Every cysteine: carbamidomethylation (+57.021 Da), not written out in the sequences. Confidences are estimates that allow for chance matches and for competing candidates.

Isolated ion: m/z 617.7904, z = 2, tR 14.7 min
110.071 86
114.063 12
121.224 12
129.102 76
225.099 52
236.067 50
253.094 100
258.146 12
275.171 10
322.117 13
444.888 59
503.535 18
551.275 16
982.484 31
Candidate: DHSTDKFEQK
ID confidence: 0.90
Elemental formula: C52H79N15O20; Precursor mass error: +3.0 ppm; Bonds covered: 3 of 9; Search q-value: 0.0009
Matched peaks: 275.171 -> y2, 551.275 -> y4, 982.484 -> y8, 253.094 -> b2, 129.102 -> y1-H2O, 258.146 -> y2-NH3, 322.117 -> b3-H2O, 225.099 -> a2, 110.071 -> immonium H

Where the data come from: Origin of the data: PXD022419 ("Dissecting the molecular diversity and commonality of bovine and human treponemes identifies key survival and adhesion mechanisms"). Conditions of this sample: material: cell pellet. The proteins had been digested by trypsin. The instrument was Q Exactive.